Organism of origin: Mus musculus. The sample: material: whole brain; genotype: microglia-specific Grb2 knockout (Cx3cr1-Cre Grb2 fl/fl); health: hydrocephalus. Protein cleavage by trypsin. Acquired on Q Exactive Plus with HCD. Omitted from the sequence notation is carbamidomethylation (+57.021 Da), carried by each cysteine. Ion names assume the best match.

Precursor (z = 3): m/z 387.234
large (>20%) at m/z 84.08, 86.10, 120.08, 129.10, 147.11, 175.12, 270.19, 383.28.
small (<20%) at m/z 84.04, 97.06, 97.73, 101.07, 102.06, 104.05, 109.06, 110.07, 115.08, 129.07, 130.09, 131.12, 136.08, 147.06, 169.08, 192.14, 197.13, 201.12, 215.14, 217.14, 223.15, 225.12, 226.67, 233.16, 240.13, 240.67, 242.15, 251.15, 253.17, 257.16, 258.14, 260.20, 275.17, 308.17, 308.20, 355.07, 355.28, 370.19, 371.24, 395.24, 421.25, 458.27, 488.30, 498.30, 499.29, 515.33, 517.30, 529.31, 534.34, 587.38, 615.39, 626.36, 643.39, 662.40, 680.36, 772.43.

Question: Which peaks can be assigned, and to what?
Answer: [(84.04, "immonium E-18"), (84.08, "immonium K-17"), (86.10, "immonium L/I"), (101.07, "immonium Q"), (102.06, "immonium E"), (129.10, "y(1)-18"), (130.09, "y(1)-17"), (136.08, "immonium Y"), (147.11, "y(1)"), (192.14, "b(3)^2"), (240.67, "b(4)^2"), (242.15, "internal LQ"), (253.17, "b(2)-17"), (257.16, "y(2)-18"), (258.14, "y(2)-17"), (270.19, "b(2)"), (275.17, "y(2)"), (355.28, "a(3)"), (383.28, "b(3)"), (499.29, "y(4)-18"), (517.30, "y(4)"), (615.39, "a(5)"), (626.36, "b(5)-17"), (643.39, "b(5)"), (680.36, "y(5)"), (772.43, "b(6)")]

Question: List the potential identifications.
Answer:
- IRLPYELQK (0.99)

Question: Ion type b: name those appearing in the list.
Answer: b2, b3, b4, b5 and b6.

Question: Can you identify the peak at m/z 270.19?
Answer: The ion at m/z 270.19 is b(2), corresponding to the first 2 residues (IR), charge 1+.

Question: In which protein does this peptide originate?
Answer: Heat shock 70 kDa protein 4L (Hspa4l, P48722), residues 85 to 93.